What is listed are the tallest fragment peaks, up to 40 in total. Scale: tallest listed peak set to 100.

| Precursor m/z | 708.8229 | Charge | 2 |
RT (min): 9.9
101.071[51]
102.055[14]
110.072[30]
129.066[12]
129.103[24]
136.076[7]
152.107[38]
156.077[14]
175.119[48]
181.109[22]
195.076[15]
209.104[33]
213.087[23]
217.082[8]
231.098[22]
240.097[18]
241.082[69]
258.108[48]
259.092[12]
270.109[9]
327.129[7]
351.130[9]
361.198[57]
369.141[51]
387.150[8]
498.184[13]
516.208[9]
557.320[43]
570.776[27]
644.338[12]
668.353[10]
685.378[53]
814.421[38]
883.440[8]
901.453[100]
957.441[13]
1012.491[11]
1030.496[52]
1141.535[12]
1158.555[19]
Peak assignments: y(1) +R (175.119), y(2) +W (361.198), y(3) +K[Crotonyl] (557.320), y(4) +Q (685.378), y(5) +E (814.421), y(6) +S (901.453), y(7) +E (1030.496), y(8) +Q (1158.555), b(2) +EE (259.092), b(3) +Q (387.150), y(4)-NH3 (668.353), y(6)-H2O (883.440), y(7)-H2O (1012.491), y(8)-NH3 (1141.535), y(8)-H2O++ (570.776), b(2)-H2O (241.082), b(3)-H2O (369.141), b(4)-H2O (498.184), a(1) (102.055), a(2) (231.098), ES internal (217.082), EQ-H2O internal (240.097), EQ internal (258.108), imm Q (101.071)
Interpretation: EEQESEQK[Crotonyl]WR
Match probability: 0.99
Intensity explained: 74%
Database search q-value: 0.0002
Protein match: Glucans biosynthesis glucosyltransferase H (mdoH, P62518)
Position in protein: 122-131
Species: Escherichia coli
Observed mass: 1415.631 Da

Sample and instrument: Material from Escherichia coli was analysed. The study asks whether lysine crotonylation occurs in Escherichia coli and how the crotonyltransferase YjgM affects polymyxin resistance through crotonylation of PmrA. Crotonylated peptides were enriched from whole-cell protein digests and analysed by LC-MS/MS. Only one wild-type run is deposited here. Digestion: trypsin. Which instrument and fragmentation? Q Exactive and HCD.